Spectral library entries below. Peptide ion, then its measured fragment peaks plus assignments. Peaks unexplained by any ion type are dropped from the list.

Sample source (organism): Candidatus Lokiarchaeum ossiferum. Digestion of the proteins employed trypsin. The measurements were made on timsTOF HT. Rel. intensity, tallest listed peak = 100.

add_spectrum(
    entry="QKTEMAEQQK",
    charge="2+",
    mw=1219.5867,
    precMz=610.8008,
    mzs=[239.148, 362.137, 403.233, 465.209, 470.225, 532.270, 537.744, 546.776, 586.293, 600.280, 601.795, 602.292, 603.308, 672.303, 734.349, 801.352, 818.372, 845.376, 863.393, 928.414, 964.438],
    intensities=[3, 3, 6, 4, 5, 5, 3, 3, 3, 3, 84, 100, 10, 4, 17, 3, 2, 3, 3, 4, 29],
    annotation=["b2-18", "internal-TEM", "y3", "b8-17^2", "b4-17", "y4", "b9^2", "y9^2", "y5-17", "b5-18", "p-18^2", "p-17^2", "y5", "b6-17", "y6", "b7-17", "b7", "y7-18", "y7", "b8-18", "y8"]
)
Match confidence: high, 99%

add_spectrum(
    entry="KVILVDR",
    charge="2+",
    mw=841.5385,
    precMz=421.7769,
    mzs=[273.118, 328.184, 389.212, 485.270, 502.299, 536.381, 615.382, 668.435, 714.452],
    intensities=[3, 3, 14, 2, 34, 2, 100, 2, 76],
    annotation=["y2-17", "internal-LVD", "y3", "y4-17", "y4", "b5-17", "y5", "b6", "y6"]
)
Match confidence: high, 99%

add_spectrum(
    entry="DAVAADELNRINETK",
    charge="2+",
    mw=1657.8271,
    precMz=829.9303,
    mzs=[286.139, 357.175, 359.187, 428.215, 472.205, 491.245, 558.804, 604.327, 616.318, 641.814, 687.352, 736.885, 737.391, 760.423, 772.405, 785.369, 820.923, 821.410, 874.476, 987.551, 1055.509, 1116.604, 1168.588, 1231.639, 1302.669, 1373.712, 1411.686],
    intensities=[45, 24, 33, 14, 10, 32, 23, 33, 28, 11, 42, 28, 49, 34, 56, 11, 60, 100, 26, 10, 26, 17, 17, 18, 22, 26, 17],
    annotation=["b3", "b4", "y3-18", "b5", "internal-DELN", "y4", "y9^2", "y5", "y10^2", "b12^2", "y12^2", "y13^2", "y13^2 iso1", "y6", "y14^2", "b8", "p-18^2", "p-17^2", "y7", "y8", "b10", "y9", "b11", "y10", "y11", "y12", "b13"]
)
Match confidence: fairly high, 90%

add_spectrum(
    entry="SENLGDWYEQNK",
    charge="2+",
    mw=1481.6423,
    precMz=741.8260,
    mzs=[217.079, 261.153, 331.122, 372.182, 389.207, 416.213, 427.176, 444.208, 484.196, 501.232, 518.258, 522.200, 616.257, 624.793, 625.278, 633.792, 664.301, 681.318, 732.827, 733.314, 785.308, 802.328, 867.392, 965.412, 982.426, 1022.419, 1039.445, 1152.530, 1266.573],
    intensities=[6, 8, 26, 4, 6, 14, 4, 27, 3, 7, 13, 3, 11, 3, 9, 13, 4, 27, 3, 8, 3, 4, 13, 3, 14, 9, 100, 12, 13],
    annotation=["b2", "y2", "b3", "y3-17", "y3", "a4", "b4-17", "b4", "b5-17", "b5", "y4", "internal-GDWY", "b6", "y10-18^2", "y10-17^2", "y10^2", "y5-17", "y5", "p-18^2", "p-17^2", "b7-17", "b7", "y6", "b8", "y7", "y8-17", "y8", "y9", "y10"]
)
Match confidence: high, 99%

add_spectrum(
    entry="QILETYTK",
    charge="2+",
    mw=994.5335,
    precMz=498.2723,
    mzs=[248.161, 338.205, 377.703, 411.225, 466.260, 489.267, 512.269, 567.312, 623.306, 641.314, 736.388, 754.397, 831.431, 867.479],
    intensities=[6, 5, 6, 16, 12, 74, 36, 5, 15, 56, 6, 100, 10, 8],
    annotation=["y2", "b3-17", "y6^2", "y3", "b4-18", "p-18^2", "y4", "b5-18", "y5-18", "y5", "y6-18", "y6", "b7-18", "y7"]
)
Match confidence: high, 99%

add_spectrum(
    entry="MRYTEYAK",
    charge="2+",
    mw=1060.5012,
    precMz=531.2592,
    mzs=[332.148, 381.215, 510.248, 535.229, 681.302, 774.378, 844.369, 887.415, 915.401],
    intensities=[8, 4, 6, 5, 90, 7, 100, 21, 81],
    annotation=["b5-18^2", "y3", "y4", "b4-17", "b5", "y6", "b6", "a7", "b7"]
)
Match confidence: fairly high, 95%